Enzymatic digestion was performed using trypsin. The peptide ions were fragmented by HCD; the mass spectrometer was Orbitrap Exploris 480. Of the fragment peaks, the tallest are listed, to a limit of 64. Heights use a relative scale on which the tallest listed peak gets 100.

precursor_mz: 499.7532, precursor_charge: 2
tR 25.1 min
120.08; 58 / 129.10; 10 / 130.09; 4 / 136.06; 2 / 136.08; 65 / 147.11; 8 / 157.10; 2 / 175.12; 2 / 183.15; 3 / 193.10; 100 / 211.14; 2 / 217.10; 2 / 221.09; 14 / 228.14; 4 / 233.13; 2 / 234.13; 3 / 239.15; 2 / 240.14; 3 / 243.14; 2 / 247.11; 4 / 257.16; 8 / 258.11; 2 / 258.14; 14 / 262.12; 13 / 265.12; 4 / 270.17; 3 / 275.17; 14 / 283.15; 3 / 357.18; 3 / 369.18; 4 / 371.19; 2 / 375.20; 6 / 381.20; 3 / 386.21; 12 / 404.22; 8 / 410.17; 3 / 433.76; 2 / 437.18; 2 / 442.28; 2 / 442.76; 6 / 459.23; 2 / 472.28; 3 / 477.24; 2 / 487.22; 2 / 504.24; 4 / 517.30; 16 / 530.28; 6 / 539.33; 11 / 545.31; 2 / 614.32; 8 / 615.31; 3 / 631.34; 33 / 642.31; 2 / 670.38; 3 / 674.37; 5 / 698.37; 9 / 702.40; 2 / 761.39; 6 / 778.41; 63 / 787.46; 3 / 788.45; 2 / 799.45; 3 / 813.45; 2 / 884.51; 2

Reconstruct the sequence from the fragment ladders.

The precursor m/z of 499.7532 at charge 2+ translates to a neutral mass of 997.492 Da.

y-ion series, C-terminus onward, starting at 19.018 (water plus a proton):
y1 147.11: +128.09 = K
y2 275.17: +128.06 = Q
y3 404.22: +129.05 = E
y4 517.30: +113.08 = L/I
y5 631.34: +114.04 = N
y6 778.41: +147.07 = F
Last y ion to MH+: 220.09 = a gap, perhaps G + Y

These steps get as far as (220.09 Da)FNLEQK, leaving the gaps open. Any L could be I.

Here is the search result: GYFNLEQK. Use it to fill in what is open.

Gap 220.09 -> GY (220.085)
The peptide's calculated mass is 997.487 Da.

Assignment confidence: near certain
Marked peaks: [(147.11, "y1"), (275.17, "y2"), (404.22, "y3"), (517.30, "y4"), (631.34, "y5"), (778.41, "y6"), (221.09, "b2"), (129.10, "y1-H2O"), (130.09, "y1-NH3"), (257.16, "y2-H2O"), (258.14, "y2-NH3"), (386.21, "y3-H2O"), (614.32, "y5-NH3"), (761.39, "y6-NH3"), (381.20, "y6-NH3^2"), (193.10, "a2"), (228.14, "internal-NL"), (234.13, "internal-FN-CO"), (243.14, "internal-LE"), (258.11, "internal-EQ"), (262.12, "internal-FN"), (357.18, "internal-NLE"), (371.19, "internal-LEQ"), (375.20, "internal-FNL"), (504.24, "internal-FNLE"), (120.08, "immonium F"), (136.08, "immonium Y")]
Likely interfering peptide: RLEMPAPYPVAPR, charge 3, m/z 499.61; its peaks: y1 175.12, y4 442.28, b4 530.28, y5 539.33, b6 698.37, y6 702.40, y7 799.45